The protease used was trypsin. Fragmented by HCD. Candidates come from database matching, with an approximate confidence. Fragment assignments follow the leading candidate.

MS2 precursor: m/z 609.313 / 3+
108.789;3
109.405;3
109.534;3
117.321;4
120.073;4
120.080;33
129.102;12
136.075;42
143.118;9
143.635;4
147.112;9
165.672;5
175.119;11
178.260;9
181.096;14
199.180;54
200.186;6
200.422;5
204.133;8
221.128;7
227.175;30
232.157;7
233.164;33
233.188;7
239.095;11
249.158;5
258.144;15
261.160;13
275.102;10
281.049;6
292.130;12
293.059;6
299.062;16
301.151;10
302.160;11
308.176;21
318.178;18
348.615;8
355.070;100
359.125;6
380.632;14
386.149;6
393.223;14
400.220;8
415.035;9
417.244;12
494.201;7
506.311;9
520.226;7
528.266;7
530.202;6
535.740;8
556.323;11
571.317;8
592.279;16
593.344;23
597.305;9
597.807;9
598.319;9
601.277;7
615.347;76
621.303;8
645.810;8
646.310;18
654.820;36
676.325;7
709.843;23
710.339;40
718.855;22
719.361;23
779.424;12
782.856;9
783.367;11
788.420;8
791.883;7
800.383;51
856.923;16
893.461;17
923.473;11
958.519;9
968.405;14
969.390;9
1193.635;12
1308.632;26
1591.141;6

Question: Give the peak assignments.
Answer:
175.119  y1
393.223  y3
506.311  y4
593.344  y5
779.424  y6
893.461  y7
597.305  y10 2+
1308.632  y11
654.820  y11 2+
718.855  y12 2+
800.383  y13 2+
856.923  y14 2+
227.175  b2
645.810  y11-H2O 2+
646.310  y11-NH3 2+
709.843  y12-H2O 2+
710.339  y12-NH3 2+
199.180  a2
301.151  internal GDK
120.080  imm F
136.075  imm Y
200.186  a2 isotope
597.807  y10 2+ isotope
719.361  y12 2+ isotope

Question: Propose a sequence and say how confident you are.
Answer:
- ILYQN(deam)GDKNWSIFAR (0.98)

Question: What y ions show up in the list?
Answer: y1, y3, y4, y5, y6, y7, y10, y11, y12, y13 and y14.